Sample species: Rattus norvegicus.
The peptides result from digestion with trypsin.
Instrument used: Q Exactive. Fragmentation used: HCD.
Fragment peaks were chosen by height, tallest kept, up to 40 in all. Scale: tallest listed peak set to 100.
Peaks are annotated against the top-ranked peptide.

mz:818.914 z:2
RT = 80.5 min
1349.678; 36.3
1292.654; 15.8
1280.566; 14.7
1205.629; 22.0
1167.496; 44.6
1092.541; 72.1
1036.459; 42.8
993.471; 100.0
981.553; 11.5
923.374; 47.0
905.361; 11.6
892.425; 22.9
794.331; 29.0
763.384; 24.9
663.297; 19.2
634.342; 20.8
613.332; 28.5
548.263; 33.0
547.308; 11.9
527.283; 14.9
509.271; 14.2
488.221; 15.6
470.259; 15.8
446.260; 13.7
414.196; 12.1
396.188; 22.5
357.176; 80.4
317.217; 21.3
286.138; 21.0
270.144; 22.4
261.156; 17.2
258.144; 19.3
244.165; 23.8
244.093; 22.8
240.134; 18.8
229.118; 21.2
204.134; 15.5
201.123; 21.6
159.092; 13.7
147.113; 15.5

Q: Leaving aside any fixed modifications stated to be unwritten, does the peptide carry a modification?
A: Nope.

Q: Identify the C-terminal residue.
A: K = lysine.

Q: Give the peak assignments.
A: y1 +K = 147.113, y2 +G = 204.134, y3 +L = 317.217, y4 +E = 446.260, y5 +T = 547.308, y6 +S = 634.342, y7 +E = 763.384, y8 +E = 892.425, y9 +T = 993.471, y10 +V = 1092.541, y11 +L = 1205.629, y12 +S = 1292.654, y13 +G = 1349.678, b3-H2O = 270.144, b5-H2O = 414.196, b6-H2O = 527.283, internal SI = 201.123, internal SIG-H2O = 240.134, internal SIG = 258.144

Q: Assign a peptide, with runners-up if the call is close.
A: SSIGSLVTEESTELGK [confident, 99%]
Looks chimeric with: IDQLMIEMDGTENK/2 at m/z 818.88, with b2 = 229.118, y2 = 261.156, b3 = 357.176, b4 = 470.259, y5 = 548.263, y6 = 663.297, y7 = 794.331, y8 = 923.374, y9 = 1036.459, y10 = 1167.496